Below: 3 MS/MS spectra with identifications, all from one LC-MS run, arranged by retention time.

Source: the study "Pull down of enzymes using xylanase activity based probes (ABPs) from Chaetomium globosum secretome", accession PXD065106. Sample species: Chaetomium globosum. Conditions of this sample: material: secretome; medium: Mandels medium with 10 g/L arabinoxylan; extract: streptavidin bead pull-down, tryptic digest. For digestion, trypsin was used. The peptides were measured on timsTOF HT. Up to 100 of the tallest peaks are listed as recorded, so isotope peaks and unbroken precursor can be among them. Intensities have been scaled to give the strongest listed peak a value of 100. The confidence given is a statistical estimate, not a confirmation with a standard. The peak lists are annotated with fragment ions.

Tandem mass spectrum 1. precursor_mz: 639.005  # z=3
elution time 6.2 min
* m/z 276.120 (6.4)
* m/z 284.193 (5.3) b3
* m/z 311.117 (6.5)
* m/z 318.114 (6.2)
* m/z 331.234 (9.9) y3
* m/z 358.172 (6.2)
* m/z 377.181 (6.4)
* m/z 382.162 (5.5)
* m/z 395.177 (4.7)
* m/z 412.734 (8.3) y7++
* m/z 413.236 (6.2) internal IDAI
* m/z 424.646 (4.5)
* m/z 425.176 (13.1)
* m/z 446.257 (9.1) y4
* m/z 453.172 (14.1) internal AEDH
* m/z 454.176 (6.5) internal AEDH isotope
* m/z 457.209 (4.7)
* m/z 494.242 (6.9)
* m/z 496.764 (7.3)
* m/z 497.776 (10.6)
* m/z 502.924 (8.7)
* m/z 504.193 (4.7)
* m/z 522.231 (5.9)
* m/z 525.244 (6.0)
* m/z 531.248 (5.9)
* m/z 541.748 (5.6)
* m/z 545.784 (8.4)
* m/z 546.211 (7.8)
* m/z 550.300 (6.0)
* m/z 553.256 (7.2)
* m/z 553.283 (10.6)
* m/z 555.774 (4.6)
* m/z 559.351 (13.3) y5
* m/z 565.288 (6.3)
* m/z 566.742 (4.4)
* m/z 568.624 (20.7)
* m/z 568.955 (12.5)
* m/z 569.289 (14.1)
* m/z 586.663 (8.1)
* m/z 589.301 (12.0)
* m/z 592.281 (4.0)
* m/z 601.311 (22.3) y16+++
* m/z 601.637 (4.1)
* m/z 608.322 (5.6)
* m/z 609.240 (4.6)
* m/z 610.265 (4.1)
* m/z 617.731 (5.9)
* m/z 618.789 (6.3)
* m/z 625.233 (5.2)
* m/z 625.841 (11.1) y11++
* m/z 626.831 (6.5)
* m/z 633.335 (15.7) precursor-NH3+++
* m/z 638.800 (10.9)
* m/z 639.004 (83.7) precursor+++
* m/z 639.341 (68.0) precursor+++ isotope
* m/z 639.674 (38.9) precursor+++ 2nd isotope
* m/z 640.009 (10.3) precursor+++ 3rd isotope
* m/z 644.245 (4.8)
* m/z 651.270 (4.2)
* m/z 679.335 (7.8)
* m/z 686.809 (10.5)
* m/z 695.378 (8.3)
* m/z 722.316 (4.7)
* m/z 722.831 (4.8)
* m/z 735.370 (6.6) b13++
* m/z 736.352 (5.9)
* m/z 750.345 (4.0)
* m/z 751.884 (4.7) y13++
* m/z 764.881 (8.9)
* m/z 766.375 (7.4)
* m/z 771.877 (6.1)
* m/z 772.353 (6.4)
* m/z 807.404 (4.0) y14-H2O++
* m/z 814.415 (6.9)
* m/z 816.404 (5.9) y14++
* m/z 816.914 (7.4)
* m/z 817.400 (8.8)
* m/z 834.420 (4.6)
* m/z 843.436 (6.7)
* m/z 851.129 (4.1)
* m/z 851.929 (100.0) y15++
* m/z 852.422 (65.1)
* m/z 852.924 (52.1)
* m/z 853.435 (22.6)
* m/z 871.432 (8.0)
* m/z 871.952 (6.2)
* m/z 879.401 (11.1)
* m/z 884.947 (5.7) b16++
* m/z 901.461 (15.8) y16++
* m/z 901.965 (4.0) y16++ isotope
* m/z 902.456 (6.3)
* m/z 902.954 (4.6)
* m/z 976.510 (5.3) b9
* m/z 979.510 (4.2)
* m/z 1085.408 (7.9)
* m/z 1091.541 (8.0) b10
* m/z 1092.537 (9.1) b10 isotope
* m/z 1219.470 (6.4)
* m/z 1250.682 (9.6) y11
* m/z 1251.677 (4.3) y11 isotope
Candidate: LVAEDHPTLDQHIDAIK
Confidence: almost certain
Alternative assignments: none
Theoretical neutral mass: 1913.9847 Da
Cleavage: one end was not made by the enzyme

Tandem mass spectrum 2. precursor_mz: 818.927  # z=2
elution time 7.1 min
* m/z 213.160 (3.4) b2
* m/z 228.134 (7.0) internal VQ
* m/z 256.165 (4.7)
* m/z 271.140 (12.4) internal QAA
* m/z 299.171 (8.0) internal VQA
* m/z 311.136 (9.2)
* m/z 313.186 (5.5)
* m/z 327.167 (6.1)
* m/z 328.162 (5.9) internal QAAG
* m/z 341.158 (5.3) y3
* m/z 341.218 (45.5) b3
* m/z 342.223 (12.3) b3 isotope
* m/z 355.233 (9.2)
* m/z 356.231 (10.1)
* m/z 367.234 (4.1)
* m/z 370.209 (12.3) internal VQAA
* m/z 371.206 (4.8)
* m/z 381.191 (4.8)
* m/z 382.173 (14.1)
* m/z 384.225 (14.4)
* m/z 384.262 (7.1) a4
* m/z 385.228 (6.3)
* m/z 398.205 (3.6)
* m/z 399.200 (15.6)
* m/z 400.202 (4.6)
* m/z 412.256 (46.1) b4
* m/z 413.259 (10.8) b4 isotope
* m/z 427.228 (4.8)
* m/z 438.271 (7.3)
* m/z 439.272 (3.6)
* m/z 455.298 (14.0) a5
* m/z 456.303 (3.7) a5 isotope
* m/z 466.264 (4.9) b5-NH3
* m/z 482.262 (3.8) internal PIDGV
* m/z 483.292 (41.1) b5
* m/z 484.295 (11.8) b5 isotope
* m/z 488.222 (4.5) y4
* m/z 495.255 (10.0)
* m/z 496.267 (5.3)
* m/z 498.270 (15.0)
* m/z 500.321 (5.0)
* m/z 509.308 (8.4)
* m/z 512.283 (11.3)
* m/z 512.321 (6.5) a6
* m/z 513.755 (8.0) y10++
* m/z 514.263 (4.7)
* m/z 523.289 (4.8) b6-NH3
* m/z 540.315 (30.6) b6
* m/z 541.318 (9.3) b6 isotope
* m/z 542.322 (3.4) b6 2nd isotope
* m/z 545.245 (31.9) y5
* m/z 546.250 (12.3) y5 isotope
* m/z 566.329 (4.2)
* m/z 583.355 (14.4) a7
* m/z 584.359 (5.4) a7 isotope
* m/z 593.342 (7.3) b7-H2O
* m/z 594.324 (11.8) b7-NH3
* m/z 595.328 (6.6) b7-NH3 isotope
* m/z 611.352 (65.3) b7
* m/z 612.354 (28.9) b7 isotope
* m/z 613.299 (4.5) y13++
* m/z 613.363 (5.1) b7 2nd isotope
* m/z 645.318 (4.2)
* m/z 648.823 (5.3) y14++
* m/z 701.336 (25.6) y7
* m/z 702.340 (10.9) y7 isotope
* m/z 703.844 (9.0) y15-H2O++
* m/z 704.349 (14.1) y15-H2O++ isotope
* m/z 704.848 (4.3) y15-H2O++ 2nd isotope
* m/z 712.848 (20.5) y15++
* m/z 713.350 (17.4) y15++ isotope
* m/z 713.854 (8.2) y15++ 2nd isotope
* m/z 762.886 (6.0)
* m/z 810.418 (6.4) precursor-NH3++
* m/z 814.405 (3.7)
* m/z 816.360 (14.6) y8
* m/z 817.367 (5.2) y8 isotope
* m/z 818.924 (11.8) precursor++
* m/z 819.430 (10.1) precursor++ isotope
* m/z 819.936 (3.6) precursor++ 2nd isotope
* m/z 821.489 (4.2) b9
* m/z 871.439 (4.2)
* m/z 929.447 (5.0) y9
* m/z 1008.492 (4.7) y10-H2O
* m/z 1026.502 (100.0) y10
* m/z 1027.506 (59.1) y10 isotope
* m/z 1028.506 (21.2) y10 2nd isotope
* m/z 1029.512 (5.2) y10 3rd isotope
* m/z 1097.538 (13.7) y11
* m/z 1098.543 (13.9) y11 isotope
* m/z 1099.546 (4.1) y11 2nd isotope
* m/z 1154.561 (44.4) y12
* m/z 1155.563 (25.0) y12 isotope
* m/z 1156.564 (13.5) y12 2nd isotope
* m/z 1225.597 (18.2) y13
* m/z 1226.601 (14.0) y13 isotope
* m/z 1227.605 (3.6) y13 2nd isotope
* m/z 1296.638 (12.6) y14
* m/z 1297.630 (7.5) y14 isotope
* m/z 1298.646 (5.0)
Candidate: IVQAAGAPIDGVGFQGH
Confidence: almost certain
Alternative assignments: none
Theoretical neutral mass: 1635.8369 Da
Cleavage: one end was not made by the enzyme

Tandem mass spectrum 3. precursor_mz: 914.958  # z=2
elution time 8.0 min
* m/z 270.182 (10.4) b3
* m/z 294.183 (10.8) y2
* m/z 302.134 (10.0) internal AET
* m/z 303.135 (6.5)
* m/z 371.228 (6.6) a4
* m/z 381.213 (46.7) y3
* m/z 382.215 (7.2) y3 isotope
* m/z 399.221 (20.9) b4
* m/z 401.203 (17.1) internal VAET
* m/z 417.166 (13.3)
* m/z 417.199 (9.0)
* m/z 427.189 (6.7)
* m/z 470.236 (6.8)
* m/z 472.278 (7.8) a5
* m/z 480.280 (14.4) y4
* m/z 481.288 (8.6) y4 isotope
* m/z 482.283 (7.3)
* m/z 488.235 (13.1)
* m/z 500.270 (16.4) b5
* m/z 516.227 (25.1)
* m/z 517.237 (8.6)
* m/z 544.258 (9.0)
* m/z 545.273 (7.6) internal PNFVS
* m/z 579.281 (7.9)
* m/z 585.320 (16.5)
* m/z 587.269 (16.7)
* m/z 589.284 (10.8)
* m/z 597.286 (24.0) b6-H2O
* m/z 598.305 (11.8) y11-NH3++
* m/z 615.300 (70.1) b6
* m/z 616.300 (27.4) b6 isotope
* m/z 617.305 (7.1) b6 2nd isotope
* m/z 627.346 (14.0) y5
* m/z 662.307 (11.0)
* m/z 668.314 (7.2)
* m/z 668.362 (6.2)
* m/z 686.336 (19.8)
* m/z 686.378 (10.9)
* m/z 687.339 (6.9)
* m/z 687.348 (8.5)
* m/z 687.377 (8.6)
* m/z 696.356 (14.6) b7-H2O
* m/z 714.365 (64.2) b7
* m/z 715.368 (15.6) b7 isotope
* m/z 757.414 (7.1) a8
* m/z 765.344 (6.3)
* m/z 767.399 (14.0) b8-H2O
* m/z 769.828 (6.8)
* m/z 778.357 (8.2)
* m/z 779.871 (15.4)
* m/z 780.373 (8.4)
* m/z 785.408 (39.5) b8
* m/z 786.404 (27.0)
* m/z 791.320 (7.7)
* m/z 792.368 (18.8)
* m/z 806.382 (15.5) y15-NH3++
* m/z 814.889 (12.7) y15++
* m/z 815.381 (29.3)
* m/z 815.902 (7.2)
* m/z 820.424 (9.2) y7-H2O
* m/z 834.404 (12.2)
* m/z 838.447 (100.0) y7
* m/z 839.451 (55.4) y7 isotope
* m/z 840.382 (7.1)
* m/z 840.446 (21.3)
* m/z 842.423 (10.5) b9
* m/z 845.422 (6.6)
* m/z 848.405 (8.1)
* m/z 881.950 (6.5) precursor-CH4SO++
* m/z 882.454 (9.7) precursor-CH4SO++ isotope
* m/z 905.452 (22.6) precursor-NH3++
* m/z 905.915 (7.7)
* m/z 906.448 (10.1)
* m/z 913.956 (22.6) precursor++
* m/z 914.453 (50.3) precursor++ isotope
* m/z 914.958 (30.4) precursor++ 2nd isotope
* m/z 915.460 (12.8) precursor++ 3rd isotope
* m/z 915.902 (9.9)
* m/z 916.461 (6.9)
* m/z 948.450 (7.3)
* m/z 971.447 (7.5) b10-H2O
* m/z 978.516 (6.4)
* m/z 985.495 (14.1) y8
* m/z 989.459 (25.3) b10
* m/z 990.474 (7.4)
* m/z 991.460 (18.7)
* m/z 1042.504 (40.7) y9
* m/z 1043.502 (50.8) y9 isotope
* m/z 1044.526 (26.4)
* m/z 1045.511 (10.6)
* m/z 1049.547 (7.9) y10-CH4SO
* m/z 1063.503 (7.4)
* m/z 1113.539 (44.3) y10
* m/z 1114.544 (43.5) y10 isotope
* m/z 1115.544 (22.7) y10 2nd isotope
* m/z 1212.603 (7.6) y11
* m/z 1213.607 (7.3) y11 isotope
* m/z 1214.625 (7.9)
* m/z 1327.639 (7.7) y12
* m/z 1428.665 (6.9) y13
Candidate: VVAETDVAGM[Oxidation]PNFVSFK as its M+2 isotope
Confidence: almost certain
Alternative assignments: none
Theoretical neutral mass: 1825.8920 Da